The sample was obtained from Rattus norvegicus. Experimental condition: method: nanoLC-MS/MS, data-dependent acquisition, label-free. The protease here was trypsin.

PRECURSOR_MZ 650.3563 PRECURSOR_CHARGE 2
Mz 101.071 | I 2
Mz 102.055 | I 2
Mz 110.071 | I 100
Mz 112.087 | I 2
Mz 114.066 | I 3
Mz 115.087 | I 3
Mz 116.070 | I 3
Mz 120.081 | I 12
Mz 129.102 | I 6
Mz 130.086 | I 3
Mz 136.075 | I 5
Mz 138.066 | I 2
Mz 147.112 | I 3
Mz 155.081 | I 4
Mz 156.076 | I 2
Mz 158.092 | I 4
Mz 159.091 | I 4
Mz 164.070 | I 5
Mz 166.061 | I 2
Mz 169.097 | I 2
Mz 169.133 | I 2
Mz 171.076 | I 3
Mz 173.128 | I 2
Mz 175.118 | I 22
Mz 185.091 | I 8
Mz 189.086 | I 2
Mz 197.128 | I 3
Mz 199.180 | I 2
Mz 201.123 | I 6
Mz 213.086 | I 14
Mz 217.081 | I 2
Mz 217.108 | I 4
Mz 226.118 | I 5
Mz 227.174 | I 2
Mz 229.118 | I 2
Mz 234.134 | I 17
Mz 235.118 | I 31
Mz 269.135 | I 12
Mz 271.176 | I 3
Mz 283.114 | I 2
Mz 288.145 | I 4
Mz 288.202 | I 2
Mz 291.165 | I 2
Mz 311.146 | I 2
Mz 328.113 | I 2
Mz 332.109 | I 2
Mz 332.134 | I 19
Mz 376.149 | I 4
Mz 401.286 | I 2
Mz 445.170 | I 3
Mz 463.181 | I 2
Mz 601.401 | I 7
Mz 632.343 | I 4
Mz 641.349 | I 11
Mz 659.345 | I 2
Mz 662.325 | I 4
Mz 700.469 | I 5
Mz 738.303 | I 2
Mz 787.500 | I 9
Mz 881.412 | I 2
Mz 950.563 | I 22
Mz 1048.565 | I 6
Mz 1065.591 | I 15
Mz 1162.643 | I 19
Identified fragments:
y1: 175.12
y2: 288.20
y3: 401.29
y5: 601.40
y6: 700.47
y7: 787.50
y8: 950.56
y9: 1065.59
y10: 1162.64
b2: 235.12
y1-NH3: 158.09
y2-NH3: 271.18
y9-NH3: 1048.57
b2-H2O: 217.11
b3-H2O: 332.13
b8-H2O: 881.41
p-H2O 2+: 641.35
internal-SL-CO: 173.13
internal-PD-CO: 185.09
internal-LL-CO: 199.18
internal-SL: 201.12
internal-PD: 213.09
internal-LL: 227.17
internal-PDY: 376.15
internal-PDYS: 463.18
Imm-H: 110.07
Imm-R-NH3: 112.09
Imm-Y: 136.08
Candidate: HPDYSVSLLLR
Match confidence: very strong, 99%
PTMs: none; Elemental formula: C59H94N16O17; Calculated mass: 1298.6983 Da; Bonds covered: 9 of 10; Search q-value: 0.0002; Protein: Albumin (Alb, P02770); Location: 362-372; Species: Rattus norvegicus; Precursor neutral mass: 1298.698 Da; Order not shown by the fragments: S7-L8